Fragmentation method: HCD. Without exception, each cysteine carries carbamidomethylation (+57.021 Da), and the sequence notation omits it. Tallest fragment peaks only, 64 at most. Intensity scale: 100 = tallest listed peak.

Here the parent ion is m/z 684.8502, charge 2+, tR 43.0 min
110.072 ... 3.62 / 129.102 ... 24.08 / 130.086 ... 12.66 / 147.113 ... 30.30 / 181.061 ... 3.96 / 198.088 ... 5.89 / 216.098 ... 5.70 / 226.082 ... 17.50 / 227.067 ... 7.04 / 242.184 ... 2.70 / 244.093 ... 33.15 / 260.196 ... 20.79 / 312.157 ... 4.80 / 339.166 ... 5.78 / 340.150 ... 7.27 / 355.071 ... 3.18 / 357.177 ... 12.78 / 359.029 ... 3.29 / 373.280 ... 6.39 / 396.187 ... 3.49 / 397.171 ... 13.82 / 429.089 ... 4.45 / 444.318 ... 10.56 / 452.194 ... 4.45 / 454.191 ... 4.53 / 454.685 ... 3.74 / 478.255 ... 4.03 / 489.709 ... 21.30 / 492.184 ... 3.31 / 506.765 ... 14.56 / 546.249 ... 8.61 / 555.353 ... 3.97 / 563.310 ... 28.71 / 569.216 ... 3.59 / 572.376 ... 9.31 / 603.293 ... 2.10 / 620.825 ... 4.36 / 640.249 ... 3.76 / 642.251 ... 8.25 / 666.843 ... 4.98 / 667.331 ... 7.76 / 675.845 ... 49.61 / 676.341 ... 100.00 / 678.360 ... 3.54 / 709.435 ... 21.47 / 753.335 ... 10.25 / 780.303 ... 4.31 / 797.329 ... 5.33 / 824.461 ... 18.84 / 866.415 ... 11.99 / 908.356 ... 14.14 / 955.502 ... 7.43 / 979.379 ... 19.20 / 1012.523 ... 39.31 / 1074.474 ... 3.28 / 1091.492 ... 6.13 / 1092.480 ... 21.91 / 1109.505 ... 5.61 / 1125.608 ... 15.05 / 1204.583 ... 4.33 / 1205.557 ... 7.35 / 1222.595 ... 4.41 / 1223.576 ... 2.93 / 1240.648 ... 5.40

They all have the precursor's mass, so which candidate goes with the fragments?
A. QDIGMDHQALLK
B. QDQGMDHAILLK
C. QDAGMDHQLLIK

QDIGMDHQALLK, candidate A.

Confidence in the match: 99%
Explained peaks: 110.072 -> Imm-H; 129.102 -> y1-H2O; 130.086 -> y1-NH3; 147.113 -> y1; 216.098 -> a2; 226.082 -> b2-H2O; 227.067 -> b2-NH3; 242.184 -> y2-H2O; 244.093 -> b2; 260.196 -> y2; 339.166 -> b3-H2O; 340.150 -> b3-NH3; 357.177 -> b3; 373.280 -> y3; 396.187 -> b4-H2O; 397.171 -> b4-NH3; 444.318 -> y4; 454.191 -> b8-H2O²⁺; 454.685 -> b8-NH3²⁺; 478.255 -> y8²⁺; 489.709 -> b9-H2O²⁺; 506.765 -> y9²⁺; 546.249 -> b10-H2O²⁺; 555.353 -> y5-NH3; 563.310 -> y10²⁺; 572.376 -> y5; 620.825 -> y11²⁺; 642.251 -> b6-H2O; 675.845 -> p-H2O²⁺; 676.341 -> p-NH3²⁺; 709.435 -> y6; 780.303 -> b7-NH3; 797.329 -> b7; 824.461 -> y7; 908.356 -> b8-NH3; 955.502 -> y8; 1012.523 -> y9; 1091.492 -> b10-H2O; 1092.480 -> b10-NH3; 1109.505 -> b10; 1125.608 -> y10; 1204.583 -> b11-H2O; 1205.557 -> b11-NH3; 1222.595 -> b11